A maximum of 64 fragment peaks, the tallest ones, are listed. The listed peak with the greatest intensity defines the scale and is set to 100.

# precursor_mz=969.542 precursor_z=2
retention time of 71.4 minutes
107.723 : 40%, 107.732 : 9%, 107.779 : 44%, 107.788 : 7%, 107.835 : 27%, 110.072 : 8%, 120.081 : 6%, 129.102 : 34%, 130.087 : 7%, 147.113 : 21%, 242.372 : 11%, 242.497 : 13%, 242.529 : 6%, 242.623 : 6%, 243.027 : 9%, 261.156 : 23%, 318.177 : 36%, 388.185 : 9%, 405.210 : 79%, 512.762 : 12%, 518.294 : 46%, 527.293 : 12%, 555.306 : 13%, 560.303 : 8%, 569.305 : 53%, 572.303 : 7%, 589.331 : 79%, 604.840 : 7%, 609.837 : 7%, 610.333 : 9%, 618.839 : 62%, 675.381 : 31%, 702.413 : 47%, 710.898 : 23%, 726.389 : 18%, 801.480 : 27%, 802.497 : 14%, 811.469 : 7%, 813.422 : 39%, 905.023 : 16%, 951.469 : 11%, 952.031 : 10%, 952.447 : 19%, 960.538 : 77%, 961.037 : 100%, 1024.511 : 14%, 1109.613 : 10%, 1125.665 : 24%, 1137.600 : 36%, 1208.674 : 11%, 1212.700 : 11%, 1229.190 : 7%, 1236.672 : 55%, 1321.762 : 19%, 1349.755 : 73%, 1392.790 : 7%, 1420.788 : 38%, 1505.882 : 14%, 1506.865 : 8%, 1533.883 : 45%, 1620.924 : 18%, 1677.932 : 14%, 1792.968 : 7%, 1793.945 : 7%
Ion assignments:
147.113: y1 +K
261.156: y2 +N
318.177: y3 +G
405.210: y4 +S
518.294: y5 +L
589.331: y6 +A
702.413: y7 +I
801.480: y8 +V
1125.665: y11 +PNI
1212.700: y12 +S
905.023: y17++
527.293: b4
726.389: b6 +QA
813.422: b7 +S
1024.511: b9 +PN
512.762: b9++
1137.600: b10 +I
569.305: b10++
1236.672: b11 +V
618.839: b11++
1349.755: b12 +I
675.381: b12++
1420.788: b13 +A
710.898: b13++
1533.883: b14 +L
1677.932: b16 +SG
129.102: y1-H2O
130.087: y1-NH3
388.185: y4-NH3
572.303: y6-NH3
560.303: b10-H2O++
609.837: b11-H2O++
1109.613: a10
1208.674: a11
1321.762: a12
1392.790: a13
1505.882: a14
960.538: prec-H2O++
961.037: prec-NH3++
610.333: b11-H2O++ isotope
Candidate sequences:
  ELQRQASPNIVIALSGNK 99%
Mods: none
Cleavages seen: 13 of 17
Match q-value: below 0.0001
Organism: Mus musculus
Order taken from the database: L2-R4, Q5-A6, P8-N9

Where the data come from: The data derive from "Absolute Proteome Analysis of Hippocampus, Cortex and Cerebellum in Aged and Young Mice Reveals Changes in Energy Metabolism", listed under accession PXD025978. The sample was prepared from Mus musculus. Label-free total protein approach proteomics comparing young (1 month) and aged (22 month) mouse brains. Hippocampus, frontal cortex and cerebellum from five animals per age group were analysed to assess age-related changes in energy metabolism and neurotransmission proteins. The sample: strain: C57BL/10J; extract: SDS lysate, MED FASP LysC and trypsin digest. The digesting enzyme was trypsin. The spectra come from Q Exactive HF, and fragmentation was by HCD.